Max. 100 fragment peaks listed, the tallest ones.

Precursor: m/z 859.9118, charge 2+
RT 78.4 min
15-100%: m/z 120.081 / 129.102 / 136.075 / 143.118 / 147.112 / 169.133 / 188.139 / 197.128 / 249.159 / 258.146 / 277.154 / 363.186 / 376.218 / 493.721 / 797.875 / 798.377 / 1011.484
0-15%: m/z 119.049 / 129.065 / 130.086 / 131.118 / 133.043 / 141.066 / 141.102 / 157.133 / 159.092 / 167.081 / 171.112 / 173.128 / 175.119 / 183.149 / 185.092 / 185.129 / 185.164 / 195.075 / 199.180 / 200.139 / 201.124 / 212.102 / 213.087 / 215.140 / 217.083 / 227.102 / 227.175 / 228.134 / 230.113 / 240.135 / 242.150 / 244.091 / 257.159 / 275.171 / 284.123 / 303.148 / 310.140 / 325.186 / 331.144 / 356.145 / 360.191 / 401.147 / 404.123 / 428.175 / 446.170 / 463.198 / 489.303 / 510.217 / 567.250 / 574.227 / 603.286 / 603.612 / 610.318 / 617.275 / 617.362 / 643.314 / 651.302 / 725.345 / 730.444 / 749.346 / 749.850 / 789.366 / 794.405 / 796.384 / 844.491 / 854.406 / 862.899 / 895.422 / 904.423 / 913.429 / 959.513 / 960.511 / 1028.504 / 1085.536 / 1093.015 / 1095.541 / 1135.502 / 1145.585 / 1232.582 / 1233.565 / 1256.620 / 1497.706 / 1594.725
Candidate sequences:
1) [+57.0215]-IC[+57.0215]DQWDNLGALTQK (strong, 90%)
Chemical formula: C73H115N21O25S | Matched intensity: 32% | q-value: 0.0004 | Protein match: Alpha-actinin-1 (ACTN1, P12814) | Location: 479-492
Fragment ions: {"a(1)": 143.118, "y(1)-H2O": 129.102, "y(1)": 147.112, "y(3)": 376.218, "y(2)-NH3": 258.146, "y(6)": 617.362, "b(2)": 331.144, "y(1)-NH3": 130.086, "b(3)": 446.170, "y(10)": 1145.585, "immonium W": 159.092, "a(2)": 303.148, "internal-LGA": 242.150, "y(4)": 489.303, "y(2)": 275.171, "immonium C(cam)": 133.043, "y(8)": 844.491, "y(9) M+1": 960.511, "y(9)": 959.513, "b(4)": 574.227, "internal-C[+57.0215]DQ": 404.123, "y(7)": 730.444, "y(2)-H2O": 257.159, "y(11)-NH3": 1256.620, "b(1)": 171.112}

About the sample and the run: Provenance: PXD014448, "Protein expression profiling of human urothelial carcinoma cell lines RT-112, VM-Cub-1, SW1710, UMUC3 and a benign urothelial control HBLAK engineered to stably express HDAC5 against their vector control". Sample from Homo sapiens. Digestion: trypsin. Spectra from Q Exactive, fragmentation method HCD.